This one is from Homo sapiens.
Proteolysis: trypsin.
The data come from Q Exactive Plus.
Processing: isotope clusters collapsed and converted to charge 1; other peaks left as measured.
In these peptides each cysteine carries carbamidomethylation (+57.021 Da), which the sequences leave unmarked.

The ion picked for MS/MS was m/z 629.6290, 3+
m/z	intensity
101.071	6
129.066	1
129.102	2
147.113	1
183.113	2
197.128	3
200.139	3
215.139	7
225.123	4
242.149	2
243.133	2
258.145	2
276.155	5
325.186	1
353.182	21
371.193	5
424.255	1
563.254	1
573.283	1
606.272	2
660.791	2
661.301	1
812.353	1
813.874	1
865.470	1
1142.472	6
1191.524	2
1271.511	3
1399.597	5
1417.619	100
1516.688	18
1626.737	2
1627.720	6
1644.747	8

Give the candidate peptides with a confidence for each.
ELQVPEENRADSQDEK
Chance of being right: 0.99

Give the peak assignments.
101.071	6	imm(Q)
129.066	1	none
129.102	2	y_1-H2O
147.113	1	y_1
183.113	2	none
197.128	3	internal VP
200.139	3	none
215.139	7	a_2
225.123	4	b_2-H2O
242.149	2	internal LQ
243.133	2	b_2
258.145	2	y_2-H2O
276.155	5	y_2
325.186	1	internal QVP
353.182	21	b_3-H2O
371.193	5	b_3
424.255	1	none
563.254	1	none
573.283	1	none
606.272	2	y_5
660.791	2	y_11^2
661.301	1	none
812.353	1	none
813.874	1	y_14-H2O^2
865.470	1	none
1142.472	6	none
1191.524	2	y_10
1271.511	3	none
1399.597	5	y_12-H2O
1417.619	100	y_12
1516.688	18	y_13
1626.737	2	y_14-H2O
1627.720	6	y_14-NH3
1644.747	8	y_14

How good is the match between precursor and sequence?
The mass error is -0.1 ppm, as the calculated m/z is 629.6291.

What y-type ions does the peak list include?
y1, y2, y5, y10, y11, y12, y13 and y14.

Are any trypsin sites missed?
Yes, 1: after R9.